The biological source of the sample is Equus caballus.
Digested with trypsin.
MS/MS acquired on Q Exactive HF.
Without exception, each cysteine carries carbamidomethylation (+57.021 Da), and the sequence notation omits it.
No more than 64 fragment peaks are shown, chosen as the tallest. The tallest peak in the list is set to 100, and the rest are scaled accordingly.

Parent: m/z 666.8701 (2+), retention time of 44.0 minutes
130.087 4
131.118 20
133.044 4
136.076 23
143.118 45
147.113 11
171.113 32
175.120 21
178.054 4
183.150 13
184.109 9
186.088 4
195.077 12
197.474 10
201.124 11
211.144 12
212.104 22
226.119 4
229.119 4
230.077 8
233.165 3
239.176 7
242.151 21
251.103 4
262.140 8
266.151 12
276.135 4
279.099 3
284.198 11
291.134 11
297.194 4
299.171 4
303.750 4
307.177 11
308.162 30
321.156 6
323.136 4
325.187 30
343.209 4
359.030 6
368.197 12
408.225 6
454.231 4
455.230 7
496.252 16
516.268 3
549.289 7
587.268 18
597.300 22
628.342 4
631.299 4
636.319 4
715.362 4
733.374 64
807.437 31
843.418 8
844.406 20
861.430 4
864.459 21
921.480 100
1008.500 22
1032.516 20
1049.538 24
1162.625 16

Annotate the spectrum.
175.120 = y1 +R; 496.252 = y4 +GTY; 597.300 = y5 +T; 807.437 = y7 +PL; 864.459 = y8 +G; 921.480 = y9 +G; 1049.538 = y10 +Q; 1162.625 = y11 +L; 171.113 = b2 +AV; 284.198 = b3 +L; 321.156 = y2-NH3; 1032.516 = y10-NH3; 516.268 = y10-H2O 2+; 143.118 = a2; 183.150 = internal PL-CO; 186.088 = internal QG; 211.144 = internal PL; 242.151 = internal LQ; 299.171 = internal LQG; 136.076 = immonium Y

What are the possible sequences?
AVLQGGPLTGTYR, secure, 99%
Further peaks fit a co-eluting peptide: NPLFQPSSSLDK, charge 2, m/z 666.85; its peaks: 147.113 = y1; 212.104 = b2; 262.140 = y2; 325.187 = b3; 549.289 = y5; 636.319 = y6; 733.374 = y7; 861.430 = y8; 1008.500 = y9